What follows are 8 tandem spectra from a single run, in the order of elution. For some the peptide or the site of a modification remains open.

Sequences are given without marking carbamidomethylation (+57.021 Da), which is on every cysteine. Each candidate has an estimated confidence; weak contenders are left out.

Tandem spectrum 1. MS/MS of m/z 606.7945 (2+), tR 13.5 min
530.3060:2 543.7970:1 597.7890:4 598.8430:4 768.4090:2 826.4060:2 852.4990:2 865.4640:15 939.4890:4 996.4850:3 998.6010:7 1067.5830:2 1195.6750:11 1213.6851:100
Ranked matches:
* ESMPTHVNAAR	highly likely, 90%
Chemical formula: C49H81N17O17S
Theoretical neutral mass: 1211.5717 Da
Precursor error: +2.3 ppm
Bonds covered: 4 of 10
Assignments: y5 (530.31), prec-18^2 (597.79), y7 (768.41), y8 (865.46), y9 (996.49)
Likely also present: NTPDRLEIKK (2+, m/z 607.35): b7 (826.41), b8 (939.49), y8 (998.60), b9 (1067.58)

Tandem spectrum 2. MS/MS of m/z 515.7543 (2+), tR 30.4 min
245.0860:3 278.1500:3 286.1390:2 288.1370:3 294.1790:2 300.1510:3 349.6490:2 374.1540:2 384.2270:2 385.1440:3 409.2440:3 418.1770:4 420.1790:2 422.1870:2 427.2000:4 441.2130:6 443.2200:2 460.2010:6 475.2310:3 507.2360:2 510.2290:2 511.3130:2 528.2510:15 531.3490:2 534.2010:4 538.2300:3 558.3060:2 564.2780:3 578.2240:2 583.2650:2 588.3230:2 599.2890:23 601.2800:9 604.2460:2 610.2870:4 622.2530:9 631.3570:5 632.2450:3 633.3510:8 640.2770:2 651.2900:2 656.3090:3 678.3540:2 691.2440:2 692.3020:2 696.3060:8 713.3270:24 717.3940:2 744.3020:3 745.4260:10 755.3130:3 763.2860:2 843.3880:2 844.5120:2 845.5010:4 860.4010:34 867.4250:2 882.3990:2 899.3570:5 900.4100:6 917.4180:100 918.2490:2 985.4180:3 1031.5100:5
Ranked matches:
* IGFNASYMK	almost certain, 99%
Chemical formula: C47H71N11O13S
Theoretical neutral mass: 1029.4954 Da
Precursor error: -1.3 ppm
Bonds covered: 7 of 8
Source protein: Ferrichrome-iron receptor (BKM63_15575, A0A1J7CN82)
Taxon: Flavobacterium johnsoniae
Assignments: y2 (278.15), y5^2 (300.15), y7-17^2 (422.19), y3 (441.21), prec-17^2 (507.24), y4-18 (510.23), y4 (528.25), y5 (599.29), y6-17 (696.31), y6 (713.33), y7 (860.40), y8-17 (900.41), y8 (917.42)

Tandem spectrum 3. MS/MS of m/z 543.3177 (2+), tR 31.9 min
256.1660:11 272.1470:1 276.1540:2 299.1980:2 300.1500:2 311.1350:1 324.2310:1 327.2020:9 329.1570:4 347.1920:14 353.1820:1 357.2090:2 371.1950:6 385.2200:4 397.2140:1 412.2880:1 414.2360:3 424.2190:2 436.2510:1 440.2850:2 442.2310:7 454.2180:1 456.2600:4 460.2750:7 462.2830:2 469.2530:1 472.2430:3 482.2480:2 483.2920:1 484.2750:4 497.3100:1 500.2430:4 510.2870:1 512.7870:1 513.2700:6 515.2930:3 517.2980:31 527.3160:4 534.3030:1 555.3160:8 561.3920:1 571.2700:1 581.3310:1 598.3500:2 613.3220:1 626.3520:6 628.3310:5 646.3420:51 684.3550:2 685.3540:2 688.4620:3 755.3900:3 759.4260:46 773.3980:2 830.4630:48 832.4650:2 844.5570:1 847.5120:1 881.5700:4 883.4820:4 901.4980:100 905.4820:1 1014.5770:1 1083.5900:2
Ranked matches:
* AIAAIEGIAEK	almost certain, 99%
Chemical formula: C48H84N12O16
Theoretical neutral mass: 1084.6128 Da
Precursor error: +7.4 ppm
Bonds covered: 9 of 10
Source protein: Putative auto-transporter adhesin head GIN domain-containing protein (Fjoh_0198, A5FNI5)
Taxon: Flavobacterium johnsoniae
Assignments: b3 (256.17), y2 (276.15), b4 (327.20), y3 (347.19), internal-AIEG (371.20), a5 (412.29), b5 (440.29), y4 (460.28), y5 (517.30), prec-18^2 (534.30), b7 (626.35), y6-18 (628.33), y6 (646.34), y7 (759.43), y8 (830.46), y9-18 (883.48), y9 (901.50), y10 (1014.58)

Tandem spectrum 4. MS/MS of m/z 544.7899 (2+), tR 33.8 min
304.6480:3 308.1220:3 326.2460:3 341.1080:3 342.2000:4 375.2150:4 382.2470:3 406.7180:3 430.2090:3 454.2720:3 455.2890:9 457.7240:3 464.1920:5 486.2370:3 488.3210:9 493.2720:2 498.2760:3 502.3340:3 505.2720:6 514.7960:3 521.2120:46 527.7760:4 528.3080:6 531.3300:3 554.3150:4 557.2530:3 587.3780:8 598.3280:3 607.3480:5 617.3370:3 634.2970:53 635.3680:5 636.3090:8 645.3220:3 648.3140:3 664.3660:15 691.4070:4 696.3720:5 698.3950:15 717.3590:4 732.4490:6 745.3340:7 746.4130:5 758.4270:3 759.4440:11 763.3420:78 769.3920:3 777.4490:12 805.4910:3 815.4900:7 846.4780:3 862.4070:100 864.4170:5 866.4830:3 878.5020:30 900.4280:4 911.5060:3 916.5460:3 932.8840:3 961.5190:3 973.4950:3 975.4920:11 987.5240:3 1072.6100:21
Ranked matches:
* LLVELGCER	almost certain, 99%
Chemical formula: C46H81N13O15S
Theoretical neutral mass: 1087.5696 Da
Precursor error: -4.0 ppm
Bonds covered: 6 of 8
Assignments: b3 (326.25), internal-LVE (342.20), b4 (455.29), y3 (464.19), y4 (521.21), y5 (634.30), y6-18 (745.33), y6 (763.34), y7 (862.41), y8 (975.49)

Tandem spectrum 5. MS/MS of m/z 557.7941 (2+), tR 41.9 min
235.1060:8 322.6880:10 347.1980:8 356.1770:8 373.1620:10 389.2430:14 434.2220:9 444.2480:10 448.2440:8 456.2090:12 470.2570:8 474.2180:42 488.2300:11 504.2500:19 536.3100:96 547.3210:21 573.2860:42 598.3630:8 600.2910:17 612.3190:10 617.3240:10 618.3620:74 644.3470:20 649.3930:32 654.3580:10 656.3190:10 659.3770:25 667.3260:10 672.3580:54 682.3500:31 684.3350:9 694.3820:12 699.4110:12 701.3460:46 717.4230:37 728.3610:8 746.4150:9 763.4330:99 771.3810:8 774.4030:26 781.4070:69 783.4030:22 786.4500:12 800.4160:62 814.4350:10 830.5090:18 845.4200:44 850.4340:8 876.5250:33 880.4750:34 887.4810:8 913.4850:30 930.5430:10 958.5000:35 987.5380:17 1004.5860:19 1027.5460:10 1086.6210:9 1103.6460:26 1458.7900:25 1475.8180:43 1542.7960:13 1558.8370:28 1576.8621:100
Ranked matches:
* SFVSFLSAEK	highly likely, 90%
Chemical formula: C52H79N11O16
Theoretical neutral mass: 1113.5706 Da
Precursor error: +2.7 ppm
Bonds covered: 6 of 9
Source protein: histidine kinase (Fjoh_4193, A5FC73)
Taxon: Flavobacterium johnsoniae
Assignments: b2 (235.11), y3 (347.20), y4 (434.22), y6 (694.38), y7 (781.41), y8 (880.48), y9 (1027.55)

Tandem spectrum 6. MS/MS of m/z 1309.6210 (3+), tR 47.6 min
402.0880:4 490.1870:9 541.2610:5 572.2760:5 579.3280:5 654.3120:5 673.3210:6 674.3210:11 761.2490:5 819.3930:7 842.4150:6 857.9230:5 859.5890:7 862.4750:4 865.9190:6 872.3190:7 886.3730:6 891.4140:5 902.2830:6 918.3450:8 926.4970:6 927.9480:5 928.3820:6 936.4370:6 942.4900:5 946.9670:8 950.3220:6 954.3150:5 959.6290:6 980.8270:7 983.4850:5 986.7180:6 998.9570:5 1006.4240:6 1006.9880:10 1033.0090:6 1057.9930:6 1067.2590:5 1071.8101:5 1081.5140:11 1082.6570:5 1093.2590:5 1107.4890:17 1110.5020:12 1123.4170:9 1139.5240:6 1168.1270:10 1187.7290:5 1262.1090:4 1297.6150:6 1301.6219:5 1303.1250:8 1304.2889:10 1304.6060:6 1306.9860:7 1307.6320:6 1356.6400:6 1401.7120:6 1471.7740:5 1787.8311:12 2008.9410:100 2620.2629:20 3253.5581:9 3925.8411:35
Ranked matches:
* DNTALGTPNVNYGTQTTGLPGGDYIVTVTDANGCSLNR	about even, 60%
Assignments: b6 (572.28), y12^2 (654.31), b7 (673.32), y8 (891.41), y17^2 (927.95), b10 (983.49), y9 (1006.42), y21-17^2 (1081.51), y10 (1107.49), y12 (1307.63), b18-18 (1787.83), y19 (2008.94), b26 (2620.26)

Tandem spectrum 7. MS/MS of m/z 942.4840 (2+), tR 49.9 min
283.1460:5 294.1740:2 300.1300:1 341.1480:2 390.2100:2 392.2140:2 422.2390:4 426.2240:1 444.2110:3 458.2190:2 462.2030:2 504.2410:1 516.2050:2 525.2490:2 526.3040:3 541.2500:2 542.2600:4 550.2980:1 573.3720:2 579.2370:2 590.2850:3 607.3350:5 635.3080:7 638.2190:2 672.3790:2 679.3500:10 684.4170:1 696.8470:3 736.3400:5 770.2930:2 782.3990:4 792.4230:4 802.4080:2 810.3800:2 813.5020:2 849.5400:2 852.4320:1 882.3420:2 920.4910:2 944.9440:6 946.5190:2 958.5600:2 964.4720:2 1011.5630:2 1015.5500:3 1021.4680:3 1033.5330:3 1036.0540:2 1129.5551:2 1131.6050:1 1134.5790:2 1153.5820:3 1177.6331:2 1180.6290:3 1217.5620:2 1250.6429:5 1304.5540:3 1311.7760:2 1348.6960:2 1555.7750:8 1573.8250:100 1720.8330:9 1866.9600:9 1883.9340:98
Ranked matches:
* YFPNLTDLQIEQFQK	almost certain, 99%
Chemical formula: C88H130N20O26
Theoretical neutral mass: 1882.9465 Da
Precursor error: +3.7 ppm
Bonds covered: 7 of 14
Source protein: Ribosomal RNA small subunit methyltransferase G (rsmG, A5FJ42)
Taxon: Flavobacterium johnsoniae
Assignments: a2 (283.15), y3 (422.24), internal-NLTD (444.21), y4 (550.30), b5 (635.31), y5 (679.35), y6 (792.42), y14-17^2 (852.43), y7 (920.49), b8 (964.47), y8-18 (1015.55), y13 (1573.83), b14-17 (1720.83)

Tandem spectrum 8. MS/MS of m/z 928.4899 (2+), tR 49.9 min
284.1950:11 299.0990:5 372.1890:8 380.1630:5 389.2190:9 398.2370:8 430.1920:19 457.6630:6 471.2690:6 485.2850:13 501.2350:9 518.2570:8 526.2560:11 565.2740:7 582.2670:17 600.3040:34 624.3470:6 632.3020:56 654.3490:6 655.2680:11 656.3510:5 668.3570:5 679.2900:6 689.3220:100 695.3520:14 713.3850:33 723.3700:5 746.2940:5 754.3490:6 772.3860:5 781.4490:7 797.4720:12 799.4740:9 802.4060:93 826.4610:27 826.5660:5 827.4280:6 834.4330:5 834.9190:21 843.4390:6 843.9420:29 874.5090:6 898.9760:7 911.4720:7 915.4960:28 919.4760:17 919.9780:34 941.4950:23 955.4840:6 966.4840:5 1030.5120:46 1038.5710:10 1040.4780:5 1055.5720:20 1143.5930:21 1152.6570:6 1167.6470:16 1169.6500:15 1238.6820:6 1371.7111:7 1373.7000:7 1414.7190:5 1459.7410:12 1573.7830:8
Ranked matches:
* AVLNSDILDIIGNENQK	almost certain, 99%
Chemical formula: C79H134N22O29
Theoretical neutral mass: 1854.9687 Da
Precursor error: -1.9 ppm
Bonds covered: 13 of 16
Source protein: ADP-heptose:LPS heptosyltransferase (SAMN05444388_101900, A0A1M5HKM3)
Taxon: Flavobacterium johnsoniae
Assignments: b3 (284.20), y3-17 (372.19), y3 (389.22), b4 (398.24), internal-LNSD (430.19), y4-17 (501.24), y4 (518.26), b6 (600.30), y5 (632.30), y6 (689.32), b7 (713.39), y7 (802.41), b8 (826.46), y15-18^2 (834.43), y15-17^2 (834.92), y15^2 (843.44), y8 (915.50), prec-18^2 (919.48), prec-17^2 (919.98), b9 (941.50), y9 (1030.51), y10 (1143.59), b11 (1167.65), y11-18 (1238.68), y12 (1371.71)

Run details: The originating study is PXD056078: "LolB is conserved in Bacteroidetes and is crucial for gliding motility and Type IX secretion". Taxon: Flavobacterium johnsoniae. Proteins were cut into peptides with trypsin. The measurements were made on timsTOF Pro.